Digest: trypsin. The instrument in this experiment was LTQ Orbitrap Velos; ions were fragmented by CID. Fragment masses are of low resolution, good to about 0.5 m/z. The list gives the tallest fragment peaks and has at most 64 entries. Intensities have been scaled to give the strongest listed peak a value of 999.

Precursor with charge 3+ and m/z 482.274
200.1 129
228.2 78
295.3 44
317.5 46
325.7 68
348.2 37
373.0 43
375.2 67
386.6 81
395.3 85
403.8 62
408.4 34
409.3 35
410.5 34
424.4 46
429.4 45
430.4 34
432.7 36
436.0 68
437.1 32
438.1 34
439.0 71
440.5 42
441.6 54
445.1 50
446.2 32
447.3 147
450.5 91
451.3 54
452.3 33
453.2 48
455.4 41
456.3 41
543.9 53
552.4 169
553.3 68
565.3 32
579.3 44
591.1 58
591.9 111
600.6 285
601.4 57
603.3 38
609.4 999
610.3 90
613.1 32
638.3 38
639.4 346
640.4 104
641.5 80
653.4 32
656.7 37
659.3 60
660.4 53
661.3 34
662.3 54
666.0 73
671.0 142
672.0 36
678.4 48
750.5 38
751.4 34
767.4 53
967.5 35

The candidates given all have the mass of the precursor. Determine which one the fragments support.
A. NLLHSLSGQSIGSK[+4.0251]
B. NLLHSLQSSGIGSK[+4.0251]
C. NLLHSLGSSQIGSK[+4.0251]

NLLHSLQSSGIGSK[+4.0251], option B. Count of matched b and y ions: 11 for A, 14 for B and 12 for C.

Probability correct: 0.99
Annotated peaks: y3 295.3 | y4 408.4 | y6 552.4 | y7 639.4 | y8 767.4 | y10 967.5 | y12^2+ 609.4 | y13^2+ 666.0 | b2 228.2 | b5 565.3 | b6 678.4 | b7^2+ 403.8 | y12-H2O^2+ 600.6 | a2 200.1 | b8^2+ or y5-H2O 447.3 | y6 isotope 553.3 | y7 isotope 640.4